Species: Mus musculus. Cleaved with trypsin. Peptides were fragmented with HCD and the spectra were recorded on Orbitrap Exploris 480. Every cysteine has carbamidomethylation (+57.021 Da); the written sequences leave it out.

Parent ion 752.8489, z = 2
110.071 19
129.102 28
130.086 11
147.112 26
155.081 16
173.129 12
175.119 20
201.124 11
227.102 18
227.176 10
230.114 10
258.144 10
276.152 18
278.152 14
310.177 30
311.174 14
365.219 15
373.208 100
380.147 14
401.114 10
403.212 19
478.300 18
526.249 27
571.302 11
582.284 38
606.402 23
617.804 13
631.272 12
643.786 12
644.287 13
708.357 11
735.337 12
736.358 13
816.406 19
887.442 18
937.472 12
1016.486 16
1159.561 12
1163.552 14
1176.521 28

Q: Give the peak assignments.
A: 129.10 y1-H2O, 130.09 y1-NH3, 147.11 y1, 173.13 a2, 201.12 b2, 227.10 int. PE, 230.11 int. TQ, 258.14 y2-H2O, 276.15 y2, 311.17 b3-H2O, 373.21 y3, 643.79 y11-H2O(2+), 644.29 y11-H2O(2+) 13C, 816.41 y7, 887.44 y8, 1016.49 y9, 1176.52 y10

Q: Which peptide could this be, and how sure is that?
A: VTQCEASENIPEK
Estimated probability: 0.99

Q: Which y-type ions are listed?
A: y1, y2, y3, y7, y8, y9 and y10.

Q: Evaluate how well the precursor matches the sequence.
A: The calculated m/z comes out at 752.8510, for an error of -2.8 ppm.

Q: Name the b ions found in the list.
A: b2.

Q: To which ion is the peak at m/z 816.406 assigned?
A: The ion at m/z 816.406 is y7, corresponding to the last 7 residues (SENIPEK), charge 1+.